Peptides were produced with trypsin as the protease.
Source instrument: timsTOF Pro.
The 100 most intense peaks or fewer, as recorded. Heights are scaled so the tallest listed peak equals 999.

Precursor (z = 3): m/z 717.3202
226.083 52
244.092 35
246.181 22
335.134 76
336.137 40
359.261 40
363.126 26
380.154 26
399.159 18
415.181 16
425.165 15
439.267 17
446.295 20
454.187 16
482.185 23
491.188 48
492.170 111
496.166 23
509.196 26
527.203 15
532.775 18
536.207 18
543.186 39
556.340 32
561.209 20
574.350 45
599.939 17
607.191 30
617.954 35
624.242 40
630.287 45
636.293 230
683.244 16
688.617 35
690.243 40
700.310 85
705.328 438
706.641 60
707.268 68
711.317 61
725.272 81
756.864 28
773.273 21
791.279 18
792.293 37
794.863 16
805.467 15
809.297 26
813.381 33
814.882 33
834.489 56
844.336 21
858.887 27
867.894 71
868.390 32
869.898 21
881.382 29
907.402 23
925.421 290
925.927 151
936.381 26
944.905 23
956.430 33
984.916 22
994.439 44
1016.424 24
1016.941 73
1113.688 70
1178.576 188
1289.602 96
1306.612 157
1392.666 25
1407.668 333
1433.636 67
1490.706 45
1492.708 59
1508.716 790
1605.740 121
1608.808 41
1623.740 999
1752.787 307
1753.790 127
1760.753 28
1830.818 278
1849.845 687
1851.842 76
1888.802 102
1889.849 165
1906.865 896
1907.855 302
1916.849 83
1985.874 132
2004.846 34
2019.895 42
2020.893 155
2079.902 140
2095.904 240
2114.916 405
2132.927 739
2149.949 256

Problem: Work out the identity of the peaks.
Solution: 246.181 y2, 359.261 y3, 446.295 y4, 574.350 y5, 1178.576 y10, 1306.612 y11, 1407.668 y12, 1508.716 y13, 1623.740 y14, 1752.787 y15, 1849.845 y16, 925.421 y16^2+, 1906.865 y17, 636.293 y17^3+, 2020.893 y18, 244.092 b2, 527.203 b5, 844.336 b8, 556.340 y5-H2O, 1289.602 y11-NH3, 1490.706 y13-H2O, 1605.740 y14-H2O, 867.894 y15-H2O^2+, 1889.849 y17-NH3, 226.083 b2-H2O, 380.154 b4-H2O, 509.196 b5-H2O, 725.272 b7-H2O, 711.317 p-H2O^3+, 2149.949 p, 868.390 y15-H2O^2+ isotope, 925.927 y16^2+ isotope, 1753.790 y15 isotope, 1907.855 y17 isotope

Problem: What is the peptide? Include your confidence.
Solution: ENGPEDTTQDDDMKQSIVK
ID confidence: secure, 99%
Other contenders: none